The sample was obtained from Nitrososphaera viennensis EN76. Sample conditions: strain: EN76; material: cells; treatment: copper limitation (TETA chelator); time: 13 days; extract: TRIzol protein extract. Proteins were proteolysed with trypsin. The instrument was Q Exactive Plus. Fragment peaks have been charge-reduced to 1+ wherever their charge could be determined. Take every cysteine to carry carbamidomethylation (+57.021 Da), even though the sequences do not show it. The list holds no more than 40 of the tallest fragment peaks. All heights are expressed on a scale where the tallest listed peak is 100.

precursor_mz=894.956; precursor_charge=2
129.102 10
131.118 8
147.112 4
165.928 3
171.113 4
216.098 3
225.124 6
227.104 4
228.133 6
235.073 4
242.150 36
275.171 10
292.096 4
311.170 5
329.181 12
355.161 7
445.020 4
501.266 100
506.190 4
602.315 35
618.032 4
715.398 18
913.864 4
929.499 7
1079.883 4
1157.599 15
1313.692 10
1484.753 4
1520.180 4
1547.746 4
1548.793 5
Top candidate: LQSM[+15.9949]GVDIDVLTPEQK
Match probability: 99%
Molecular formula: C76H129N19O28S
Protein match: Adenosylhomocysteinase (ahcY1, A0A060HIF9)
Species: Nitrososphaera viennensis
Fragment ions:
129.102 10 (y1-H2O)
131.118 8 (?)
147.112 4 (y1)
165.928 3 (?)
171.113 4 (?)
216.098 3 (internal QS)
225.124 6 (b2-NH3)
227.104 4 (internal PE)
228.133 6 (?)
235.073 4 (internal SM[+15.9949])
242.150 36 (b2)
275.171 10 (y2)
292.096 4 (internal SM[+15.9949]G)
311.170 5 (b3-H2O)
329.181 12 (b3)
355.161 7 (internal PEQ)
445.020 4 (?)
501.266 100 (y4)
506.190 4 (?)
602.315 35 (y5)
618.032 4 (?)
715.398 18 (y6)
913.864 4 (?)
929.499 7 (y8)
1079.883 4 (?)
1157.599 15 (y10)
1313.692 10 (y12)
1484.753 4 (?)
1520.180 4 (?)
1547.746 4 (y14)
1548.793 5 (?)